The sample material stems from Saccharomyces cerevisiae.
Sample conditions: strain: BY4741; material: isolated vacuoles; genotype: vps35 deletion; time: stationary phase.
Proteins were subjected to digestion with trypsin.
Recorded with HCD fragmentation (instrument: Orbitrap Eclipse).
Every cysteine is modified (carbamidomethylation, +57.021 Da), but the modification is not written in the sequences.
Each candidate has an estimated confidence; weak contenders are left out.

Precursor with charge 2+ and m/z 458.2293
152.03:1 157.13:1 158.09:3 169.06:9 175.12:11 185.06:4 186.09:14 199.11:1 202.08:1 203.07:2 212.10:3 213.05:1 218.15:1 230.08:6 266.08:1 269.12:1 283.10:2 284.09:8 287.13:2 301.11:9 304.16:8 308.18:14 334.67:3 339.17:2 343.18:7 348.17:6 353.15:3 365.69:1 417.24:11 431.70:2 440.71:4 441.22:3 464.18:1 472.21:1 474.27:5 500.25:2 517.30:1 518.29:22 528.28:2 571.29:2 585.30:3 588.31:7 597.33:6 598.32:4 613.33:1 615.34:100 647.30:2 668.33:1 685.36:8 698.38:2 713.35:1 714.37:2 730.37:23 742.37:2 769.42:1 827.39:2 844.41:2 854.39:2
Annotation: 175.12 y1 +R, 304.16 y2 +E, 417.24 y3 +I, 518.29 y4 +T, 615.34 y5 +P, 308.18 y5++, 730.37 y6 +D, 365.69 y6++, 844.41 y7 +N, 186.09 b2 +AN, 301.11 b3 +D, 287.13 y2-NH3, 597.33 y5-H2O, 598.32 y5-NH3, 713.35 y6-NH3, 827.39 y7-NH3, 169.06 b2-NH3, 283.10 b3-H2O, 284.09 b3-NH3, 158.09 a2, 199.11 int(PT), 202.08 int(ND-CO), 230.08 int(ND)
Peptide: ANDPTIER (99%)
PTMs: none | Molecular formula: C37H62N12O15 | Calculated mass: 914.4458 Da | Precursor error: -1.9 ppm | Share of listed intensity explained: 74% | Bonds covered: 7 of 7 | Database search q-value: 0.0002 | Residues whose order the peaks leave open: none